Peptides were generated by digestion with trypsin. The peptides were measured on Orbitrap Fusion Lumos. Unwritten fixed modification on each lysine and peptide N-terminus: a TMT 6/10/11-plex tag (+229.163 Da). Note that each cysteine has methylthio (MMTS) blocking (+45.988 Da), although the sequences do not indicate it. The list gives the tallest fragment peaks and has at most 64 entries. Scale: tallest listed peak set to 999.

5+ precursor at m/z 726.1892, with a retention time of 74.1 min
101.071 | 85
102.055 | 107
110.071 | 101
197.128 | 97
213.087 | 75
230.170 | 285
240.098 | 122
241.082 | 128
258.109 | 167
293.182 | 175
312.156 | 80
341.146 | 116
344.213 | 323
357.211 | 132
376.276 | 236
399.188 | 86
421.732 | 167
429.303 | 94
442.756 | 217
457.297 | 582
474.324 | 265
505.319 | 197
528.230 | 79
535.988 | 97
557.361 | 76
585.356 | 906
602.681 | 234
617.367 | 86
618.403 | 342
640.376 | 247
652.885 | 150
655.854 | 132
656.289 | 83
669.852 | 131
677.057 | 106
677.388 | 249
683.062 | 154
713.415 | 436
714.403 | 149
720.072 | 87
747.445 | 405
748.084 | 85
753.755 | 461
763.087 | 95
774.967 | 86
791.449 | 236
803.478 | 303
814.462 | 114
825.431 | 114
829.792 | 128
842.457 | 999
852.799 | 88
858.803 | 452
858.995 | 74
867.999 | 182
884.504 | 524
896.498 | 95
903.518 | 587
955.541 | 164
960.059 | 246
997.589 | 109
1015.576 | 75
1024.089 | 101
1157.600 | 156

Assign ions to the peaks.
376.276 → y1 +K
505.319 → y2 +E
618.403 → y3 +L
747.445 → y4 +E
884.504 → y5 +H
442.756 → y5++
997.589 → y6 +I
774.967 → y9++ +GKH
803.478 → y10++ +G
535.988 → y10+++
867.999 → y11++ +E
903.518 → y12++ +A
602.681 → y12+++
960.059 → y13++ +I
640.376 → y13+++
1024.089 → y14++ +Q
683.062 → y14+++
344.213 → b1 +N
457.297 → b2 +L
585.356 → b3 +Q
713.415 → b4 +Q
842.457 → b5 +E
955.541 → b6 +I
1157.600 → b8 +SD
858.995 → y11-H2O++
1015.576 → y14-NH3++
825.431 → b5-NH3
429.303 → a2
557.361 → a3
814.462 → a5
240.098 → internal QE-H2O
258.109 → internal QE
101.071 → imm Q
102.055 → imm E
110.071 → imm H
230.170 → intact tag

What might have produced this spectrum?
NLQQEISDLT[Phospho]EQIAEGGKHIHELEK, 85% / NLQQEIS[Phospho]DLTEQIAEGGKHIHELEK, 15%
Same sequence; the site is what is uncertain.

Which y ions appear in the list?
y1, y2, y3, y4, y5, y6, y9, y10, y11, y12, y13 and y14.

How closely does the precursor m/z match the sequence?
theoretical_mz=726.1865; error=+3.7 ppm.